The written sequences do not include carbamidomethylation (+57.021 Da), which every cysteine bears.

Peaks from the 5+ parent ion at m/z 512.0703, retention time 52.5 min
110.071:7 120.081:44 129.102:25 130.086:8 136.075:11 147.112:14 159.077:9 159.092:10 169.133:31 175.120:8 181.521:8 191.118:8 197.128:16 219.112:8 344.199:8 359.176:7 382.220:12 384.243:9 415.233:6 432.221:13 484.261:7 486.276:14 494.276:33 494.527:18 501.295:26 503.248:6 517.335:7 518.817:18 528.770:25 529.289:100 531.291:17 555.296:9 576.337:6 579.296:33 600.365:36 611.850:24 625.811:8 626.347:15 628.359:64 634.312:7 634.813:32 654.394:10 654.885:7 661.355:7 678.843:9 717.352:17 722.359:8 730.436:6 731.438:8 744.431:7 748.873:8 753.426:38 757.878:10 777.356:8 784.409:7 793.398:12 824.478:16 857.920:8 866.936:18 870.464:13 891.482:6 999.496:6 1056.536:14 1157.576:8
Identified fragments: y1 +K (147.11); y4 +ELK (517.34); y5 +H (654.39); y7 +SE (870.46); y9 +GE (1056.54); y9²⁺ (528.77); y10 +T (1157.58); y10²⁺ (579.30); y12²⁺ +AQ (678.84); y13²⁺ +S (722.36); y14²⁺ +A (757.88); y15²⁺ +A (793.40); y16²⁺ +F (866.94); b4 (382.22); b5 +F (529.29); b6 +V (628.36); b8 +PV (824.48); b9²⁺ +F (486.28); y1-H2O (129.10); y1-NH3 (130.09); y11-H2O²⁺ (634.31); y11-NH3²⁺ (634.81); y14-H2O²⁺ (748.87); y16-H2O²⁺ (857.92); a5 (501.30); a6 (600.37); int(AS) (159.08); int(VP-CO) (169.13); int(FA-CO) (191.12); int(VP) (197.13); int(FA) (219.11); int(FVP) (344.20); int(PVFA) (415.23); imm H (110.07); imm F (120.08)
Best candidate: RPAGFVPVFAASAQTGESEHELKK
Probability correct: 0.99
Formula: C114H178N32O35
Monoisotopic mass: 2555.3132 Da
Cleavages seen: 14 of 23
Source protein: Regulator of chromosome condensation RCC1 (TGME49_213900, A0A125YSM6)
Taxon: Toxoplasma gondii
Order taken from the database: R1-G4, P7-V8, A13-Q14, G16-E17, S18-E19, E21-K23

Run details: Taxon: Toxoplasma gondii ME49. Experimental condition: strain: ME49; extract: in-gel tryptic digest. The protease here was trypsin. Instrument for these spectra: Orbitrap Eclipse.